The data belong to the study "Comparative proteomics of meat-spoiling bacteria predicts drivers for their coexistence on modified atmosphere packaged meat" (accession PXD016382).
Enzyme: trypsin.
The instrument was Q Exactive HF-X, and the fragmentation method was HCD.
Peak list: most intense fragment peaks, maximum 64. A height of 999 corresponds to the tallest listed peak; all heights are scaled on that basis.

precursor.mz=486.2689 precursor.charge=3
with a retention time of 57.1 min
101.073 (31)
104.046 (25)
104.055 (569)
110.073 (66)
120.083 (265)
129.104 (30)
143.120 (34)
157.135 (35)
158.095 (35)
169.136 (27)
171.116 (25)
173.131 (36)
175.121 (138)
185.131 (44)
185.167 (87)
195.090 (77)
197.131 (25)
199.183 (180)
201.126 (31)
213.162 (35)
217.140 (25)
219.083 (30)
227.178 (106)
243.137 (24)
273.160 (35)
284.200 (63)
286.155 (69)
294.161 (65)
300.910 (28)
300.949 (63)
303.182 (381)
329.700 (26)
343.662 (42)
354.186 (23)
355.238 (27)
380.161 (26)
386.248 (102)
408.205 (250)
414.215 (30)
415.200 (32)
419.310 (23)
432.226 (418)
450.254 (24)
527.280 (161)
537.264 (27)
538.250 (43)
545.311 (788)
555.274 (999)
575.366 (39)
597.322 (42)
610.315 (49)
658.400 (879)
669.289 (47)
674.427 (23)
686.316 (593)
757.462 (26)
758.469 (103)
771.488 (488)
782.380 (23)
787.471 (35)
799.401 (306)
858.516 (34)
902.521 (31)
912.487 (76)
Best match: HGVNFMILLEQR (99%)
Monoisotopic mass: 1455.7657 Da; Backbone bonds with an ion: 10 of 11; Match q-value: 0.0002; Residues the ladder does not order: H1-G2
Fragment matches:
y1	175.121
y2	303.182
y3	432.226
y4	545.311
y4++	273.160
y5	658.400
y5++	329.700
y6	771.488
y6++	386.248
y7	902.521
b2	195.090
b3	294.161
b4	408.205
b5	555.274
b6	686.316
b6++	343.662
b7	799.401
b8	912.487
y1-NH3	158.095
y2-NH3	286.155
y3-H2O	414.215
y3-NH3	415.200
b5-H2O	537.264
b5-NH3	538.250
b6-NH3	669.289
b7-NH3	782.380
a5	527.280
int IL-CO	199.183
int IL	227.178
int LE	243.137
immonium Q	101.073
immonium M	104.055
immonium H	110.073
immonium F	120.083